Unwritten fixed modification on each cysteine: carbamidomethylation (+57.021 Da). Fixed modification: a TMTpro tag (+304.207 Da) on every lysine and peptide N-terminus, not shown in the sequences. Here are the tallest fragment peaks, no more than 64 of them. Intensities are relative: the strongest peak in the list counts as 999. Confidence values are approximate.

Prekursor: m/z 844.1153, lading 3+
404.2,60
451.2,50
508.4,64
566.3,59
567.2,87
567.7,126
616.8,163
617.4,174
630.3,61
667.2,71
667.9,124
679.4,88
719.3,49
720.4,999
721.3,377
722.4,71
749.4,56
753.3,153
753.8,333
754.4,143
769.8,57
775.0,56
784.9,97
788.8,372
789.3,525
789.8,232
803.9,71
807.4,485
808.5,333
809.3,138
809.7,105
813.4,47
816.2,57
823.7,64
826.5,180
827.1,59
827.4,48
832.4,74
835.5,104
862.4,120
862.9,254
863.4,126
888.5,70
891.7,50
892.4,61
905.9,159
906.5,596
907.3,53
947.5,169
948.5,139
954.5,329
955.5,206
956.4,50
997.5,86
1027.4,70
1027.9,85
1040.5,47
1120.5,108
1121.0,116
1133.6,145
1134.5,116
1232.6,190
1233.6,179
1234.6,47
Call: VSDIDLWVTDGAFSPDGK
ID confidence: 99%
Formula: C102[13C]14H178N22[15N]4O36
Calculated monoisotopic mass: 2529.3248 Da
Intensity explained: 50%
Cleavages seen: 12 of 17
From protein: Integral membrane protein (KY5_3601c, A0A291QAA5)
Taxon: Streptomyces formicae
Order taken from the database: S2-I4, D5-L6, D10-G11, P15-D16
Peaks accounted for: 404.2 b1, 451.2 y1, 508.4 y2, 616.8 b8 2+, 667.9 b9 2+, 719.3 b4, 720.4 y4, 721.3 y4 iso1, 753.8 b11 2+, 789.3 b12 2+, 807.4 y5, 862.9 b13 2+, 905.9 b14 2+, 947.5 b6, 954.5 y6, 955.5 y6 iso1, 1040.5 b17 2+, 1133.6 b7, 1134.5 b7 iso1, 1232.6 b8, 1233.6 b8 iso1

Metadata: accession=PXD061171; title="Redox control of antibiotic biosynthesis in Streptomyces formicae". Sample: Streptomyces formicae. Conditions of this sample: material: whole-cell biomass; medium: SFM agar; time: 5 days growth. Proteins were cut into peptides with trypsin. Spectra from Orbitrap Eclipse, fragmentation method CID. Fragments were measured at unit resolution, so match them within 0.5 m/z.